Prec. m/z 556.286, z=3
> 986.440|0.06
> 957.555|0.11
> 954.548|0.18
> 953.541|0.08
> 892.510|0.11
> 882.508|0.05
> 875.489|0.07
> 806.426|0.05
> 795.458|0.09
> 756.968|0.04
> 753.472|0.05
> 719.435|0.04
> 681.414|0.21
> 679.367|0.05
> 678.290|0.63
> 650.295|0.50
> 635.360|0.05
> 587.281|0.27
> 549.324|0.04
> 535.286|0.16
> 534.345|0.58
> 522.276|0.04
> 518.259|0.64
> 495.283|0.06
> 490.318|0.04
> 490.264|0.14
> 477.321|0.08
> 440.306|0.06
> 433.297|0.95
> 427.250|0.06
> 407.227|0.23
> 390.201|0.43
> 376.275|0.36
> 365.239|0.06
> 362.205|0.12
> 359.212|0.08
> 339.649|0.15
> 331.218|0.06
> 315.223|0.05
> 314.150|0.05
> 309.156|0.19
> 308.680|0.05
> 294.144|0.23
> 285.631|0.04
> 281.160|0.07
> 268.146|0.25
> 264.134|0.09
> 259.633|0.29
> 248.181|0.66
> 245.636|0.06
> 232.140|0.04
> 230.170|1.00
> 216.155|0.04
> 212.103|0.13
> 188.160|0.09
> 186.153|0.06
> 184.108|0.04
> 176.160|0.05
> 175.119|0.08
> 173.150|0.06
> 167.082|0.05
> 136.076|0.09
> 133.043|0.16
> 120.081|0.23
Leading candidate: [+229.1629]-C[+57.0215]QC[+57.0215]PPNFTGK[+229.1629] [firm]
Molecular formula: C66[13C]8H117N17[15N]2O20S2
Bonds covered: 9 of 9
From protein: Latent-transforming growth factor beta-binding protein 1 (LTBP1, Q14766)
Species: Homo sapiens
Measured neutral mass: 1665.836 Da
Residues the ladder does not order: none
Peak labels:
ion	m/z
imm(F)	120.081
imm(C(cam))	133.043
PN-CO internal	184.108
PN internal	212.103
intact tag	230.170
PPN internal	309.156
a1	362.205
y1	376.275
b1	390.201
y2	433.297
a2	490.264
y7^2+	495.283
b2	518.259
y3	534.345
a3	650.295
b3	678.290
y4	681.414
y5	795.458
y6-NH3	875.489
y6	892.510
b6	986.440

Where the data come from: The sample analysed here came from Homo sapiens. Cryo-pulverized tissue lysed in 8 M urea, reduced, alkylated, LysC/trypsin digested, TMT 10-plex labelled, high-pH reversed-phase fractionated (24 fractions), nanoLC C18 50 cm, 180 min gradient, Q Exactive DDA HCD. Experimental condition: material: lung tissue; clinical group: never-smoker lung adenocarcinoma without EGFR or ALK alteration; extract: tryptic peptides, high-pH reversed-phase fraction, global proteome; fraction: 1. Protein cleavage by trypsin. Spectra were recorded on Q Exactive using HCD fragmentation.